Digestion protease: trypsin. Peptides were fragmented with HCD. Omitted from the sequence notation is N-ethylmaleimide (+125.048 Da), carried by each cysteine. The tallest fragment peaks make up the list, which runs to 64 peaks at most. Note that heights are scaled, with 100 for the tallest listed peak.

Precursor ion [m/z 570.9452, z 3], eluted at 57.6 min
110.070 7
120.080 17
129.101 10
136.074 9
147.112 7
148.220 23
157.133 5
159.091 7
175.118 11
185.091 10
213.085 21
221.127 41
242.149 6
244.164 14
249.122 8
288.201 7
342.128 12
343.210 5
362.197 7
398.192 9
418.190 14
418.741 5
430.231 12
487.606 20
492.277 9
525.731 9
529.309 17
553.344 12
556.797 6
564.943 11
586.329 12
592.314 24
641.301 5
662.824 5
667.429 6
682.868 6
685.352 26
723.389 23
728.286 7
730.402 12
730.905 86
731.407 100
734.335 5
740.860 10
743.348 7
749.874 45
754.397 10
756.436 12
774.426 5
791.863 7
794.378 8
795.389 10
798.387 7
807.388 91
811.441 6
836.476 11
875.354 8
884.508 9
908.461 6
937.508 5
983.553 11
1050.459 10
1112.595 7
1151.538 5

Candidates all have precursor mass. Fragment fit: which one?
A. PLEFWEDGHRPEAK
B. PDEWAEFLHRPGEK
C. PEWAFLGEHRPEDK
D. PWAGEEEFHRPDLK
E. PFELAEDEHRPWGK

B - PDEWAEFLHRPGEK. Matched b and y ions by option: 2 for A, 20 for B, 2 for C, 2 for D and 2 for E.

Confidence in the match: 0.99
Identified fragments:
- y1, 147.112
- y4, 430.231
- y5, 586.329
- y6, 723.389
- y6++, 362.197
- y7, 836.476
- y7++, 418.741
- y8, 983.553
- y8++, 492.277
- y9, 1112.595
- y9++, 556.797
- y10++, 592.314
- y11++, 685.352
- y12++, 749.874
- y13++, 807.388
- b2, 213.085
- b3, 342.128
- b6, 728.286
- b7, 875.354
- b10++, 641.301
- y1-H2O, 129.101
- y12-H2O++, 740.860
- y13-H2O++, 798.387
- a2, 185.091
- p-H2O+++, 564.943
- immonium H, 110.070
- immonium F, 120.080
- immonium W, 159.091